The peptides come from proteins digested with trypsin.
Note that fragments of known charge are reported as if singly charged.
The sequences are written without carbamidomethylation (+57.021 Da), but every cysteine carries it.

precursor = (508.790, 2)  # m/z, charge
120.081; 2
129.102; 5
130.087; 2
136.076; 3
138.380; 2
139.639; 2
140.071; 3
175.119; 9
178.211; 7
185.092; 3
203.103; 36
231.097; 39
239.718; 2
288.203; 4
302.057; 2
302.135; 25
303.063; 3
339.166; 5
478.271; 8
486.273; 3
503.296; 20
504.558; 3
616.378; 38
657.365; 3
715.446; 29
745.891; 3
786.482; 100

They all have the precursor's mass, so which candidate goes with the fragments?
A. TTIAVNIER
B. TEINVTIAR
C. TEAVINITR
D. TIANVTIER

Answer: C
b and y ions matched in the spectrum: 2 for A, 3 for B, 7 for C and 1 for D.

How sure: 99%
Peak assignments: 175.119 = y1, 203.103 = a2, 231.097 = b2, 302.135 = b3, 503.296 = y4, 616.378 = y5, 715.446 = y6, 786.482 = y7